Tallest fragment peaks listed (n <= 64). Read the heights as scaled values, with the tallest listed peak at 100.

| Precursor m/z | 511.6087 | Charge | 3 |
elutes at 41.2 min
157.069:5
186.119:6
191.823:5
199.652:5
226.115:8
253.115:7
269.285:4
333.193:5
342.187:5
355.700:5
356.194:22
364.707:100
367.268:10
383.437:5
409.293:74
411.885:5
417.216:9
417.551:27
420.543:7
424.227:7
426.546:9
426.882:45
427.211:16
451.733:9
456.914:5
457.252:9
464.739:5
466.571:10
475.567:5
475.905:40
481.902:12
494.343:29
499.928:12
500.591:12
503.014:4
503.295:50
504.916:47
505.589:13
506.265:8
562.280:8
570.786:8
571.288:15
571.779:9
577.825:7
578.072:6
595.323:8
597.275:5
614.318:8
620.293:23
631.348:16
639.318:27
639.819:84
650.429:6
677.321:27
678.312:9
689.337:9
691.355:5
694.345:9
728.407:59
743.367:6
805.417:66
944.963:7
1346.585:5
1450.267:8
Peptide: GMRGAFGKPQGTVAR (0.90)
Modifications: none; Calculated mass: 1531.8042 Da; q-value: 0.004; Measured neutral mass: 1531.804 Da; Order not fixed by the main ion series: G1-F6, G11-R15
Identified fragments:
157.069:5 (unknown)
186.119:6 (unknown)
191.823:5 (unknown)
199.652:5 (unknown)
226.115:8 (unknown)
253.115:7 (unknown)
269.285:4 (unknown)
333.193:5 (internal FGK)
342.187:5 (unknown)
355.700:5 (y7-H2O++)
356.194:22 (y7-NH3++)
364.707:100 (y7++)
367.268:10 (unknown)
383.437:5 (unknown)
409.293:74 (unknown)
411.885:5 (unknown)
417.216:9 (unknown)
417.551:27 (unknown)
420.543:7 (unknown)
424.227:7 (unknown)
426.546:9 (unknown)
426.882:45 (unknown)
427.211:16 (unknown)
451.733:9 (b9++)
456.914:5 (unknown)
457.252:9 (unknown)
464.739:5 (unknown)
466.571:10 (unknown)
475.567:5 (unknown)
475.905:40 (unknown)
481.902:12 (unknown)
494.343:29 (unknown)
499.928:12 (unknown)
500.591:12 (unknown)
503.014:4 (unknown)
503.295:50 (y5)
504.916:47 (unknown)
505.589:13 (unknown)
506.265:8 (unknown)
562.280:8 (unknown)
570.786:8 (unknown)
571.288:15 (unknown)
571.779:9 (unknown)
577.825:7 (unknown)
578.072:6 (unknown)
595.323:8 (unknown)
597.275:5 (unknown)
614.318:8 (unknown)
620.293:23 (b6)
631.348:16 (y6)
639.318:27 (unknown)
639.819:84 (unknown)
650.429:6 (unknown)
677.321:27 (b7)
678.312:9 (unknown)
689.337:9 (unknown)
691.355:5 (unknown)
694.345:9 (unknown)
728.407:59 (y7)
743.367:6 (unknown)
805.417:66 (b8)
944.963:7 (unknown)
1346.585:5 (unknown)
1450.267:8 (unknown)

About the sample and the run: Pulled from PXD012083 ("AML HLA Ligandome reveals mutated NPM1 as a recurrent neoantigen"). Origin (species): Homo sapiens. The sample: material: peripheral blood mononuclear cells; clinical group: acute myeloid leukemia; extract: HLA-bound peptides (immunoprecipitation). Digestion: none; peptides measured without protease treatment. Precursors were fragmented using CID.